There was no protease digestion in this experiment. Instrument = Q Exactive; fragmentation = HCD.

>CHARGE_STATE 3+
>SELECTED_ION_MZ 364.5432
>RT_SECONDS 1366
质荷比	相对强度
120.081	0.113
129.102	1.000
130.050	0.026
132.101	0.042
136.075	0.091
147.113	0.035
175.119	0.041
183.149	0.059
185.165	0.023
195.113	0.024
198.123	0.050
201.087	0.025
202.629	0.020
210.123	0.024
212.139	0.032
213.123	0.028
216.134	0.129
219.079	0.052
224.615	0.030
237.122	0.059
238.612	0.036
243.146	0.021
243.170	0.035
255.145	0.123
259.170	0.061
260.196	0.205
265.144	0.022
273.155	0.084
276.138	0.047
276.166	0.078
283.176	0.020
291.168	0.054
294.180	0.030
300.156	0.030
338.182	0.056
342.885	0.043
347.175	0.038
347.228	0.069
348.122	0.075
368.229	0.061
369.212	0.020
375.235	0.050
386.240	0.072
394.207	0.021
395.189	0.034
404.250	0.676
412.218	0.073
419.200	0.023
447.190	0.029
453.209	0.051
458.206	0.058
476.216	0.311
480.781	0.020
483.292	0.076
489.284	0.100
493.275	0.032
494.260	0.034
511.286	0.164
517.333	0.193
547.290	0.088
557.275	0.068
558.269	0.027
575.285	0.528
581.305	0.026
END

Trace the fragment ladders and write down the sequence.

Precursor m/z = 364.5432, charge = 3+, neutral mass = 1090.608 Da.

y ions: C-terminus first, starting mass water plus a proton (19.018):
y1 132.101: +113.083 = L/I
y2 260.196: +128.095 = K
y3 347.228: +87.032 = S
y4 404.250: +57.022 = G
y5 517.333: +113.083 = L/I
Delta mass, final y ion to intact peptide (MH+): 574.28 = a gap, not read here

b series, N-terminal end first, starting from the mass of a proton (1.007):
b2 276.138: +275.131 = a gap that could be F + Q, or K + M(+15.99)
b3 347.175: +71.037 = A
b4 476.216: +129.041 = E
b5 575.285: +99.069 = V

Sequence with mass gaps: (275.131 Da)AEVLGSKL. I and L are not distinguished.

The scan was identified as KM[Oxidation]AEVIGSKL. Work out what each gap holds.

275.131 Da is KM[Oxidation], whose residues add up to 275.130.
The peptide's calculated mass is 1090.606 Da.

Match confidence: confident, 99%
Peak assignments: y1 132.101, y2 260.196, y3 347.228, y4 404.250, y4²⁺ 202.629, y5 517.333, y5²⁺ 259.170, b2 276.138, b3 347.175, b4 476.216, b4²⁺ 238.612, b5 575.285, y2-NH3 243.170, y4-H2O 386.240, b2-CH4SO 212.139, b3-CH4SO 283.176, b4-CH4SO 412.218, b4-H2O 458.206, b5-CH4SO 511.286, b5-H2O 557.275, a5 547.290, internal-SK-H2O 198.123, internal-AE 201.087, internal-SK 216.134, internal-M[Oxidation]A 219.079, internal-GSK-H2O 255.145, internal-GSK 273.155, internal-AEV 300.156, internal-M[Oxidation]AE 348.122, internal-M[Oxidation]AEV 447.190